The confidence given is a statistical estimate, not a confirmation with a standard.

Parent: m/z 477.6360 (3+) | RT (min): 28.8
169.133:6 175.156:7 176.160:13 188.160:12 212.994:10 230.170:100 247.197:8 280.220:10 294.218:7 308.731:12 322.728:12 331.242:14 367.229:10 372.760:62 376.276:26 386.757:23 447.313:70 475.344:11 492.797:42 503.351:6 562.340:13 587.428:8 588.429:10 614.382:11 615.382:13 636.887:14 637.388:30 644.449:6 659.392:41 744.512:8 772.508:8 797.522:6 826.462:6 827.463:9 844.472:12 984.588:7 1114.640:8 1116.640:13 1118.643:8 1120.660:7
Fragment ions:
y1: 376.276
y2: 447.313
y3: 562.340
y4: 659.392
y6: 844.472
b1: 587.428
b1++: 294.218
b2: 644.449
b2++: 322.728
b3: 772.508
b3++: 386.757
b5: 984.588
b5++: 492.797
y6-H2O: 826.462
a3: 744.512
tag ion: 230.170
Match: (tmt)-K(tmt)GQPDAK(tmt)
Chance of being right: 99%
Modified residues: a TMT 6/10/11-plex tag on the N-terminus, a TMT 6/10/11-plex tag on K1 and a TMT 6/10/11-plex tag on K7
Chemical formula: C55[13C]12H114N13[15N]3O17
Theoretical neutral mass: 1429.8861 Da
Error: +0.0 ppm
Matched intensity: 56%
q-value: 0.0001

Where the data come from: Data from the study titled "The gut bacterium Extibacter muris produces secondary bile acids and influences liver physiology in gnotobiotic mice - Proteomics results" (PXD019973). The sample originates from Mus musculus. The sample: material: liver. enzyme=trypsin. Spectrometer: Q Exactive HF.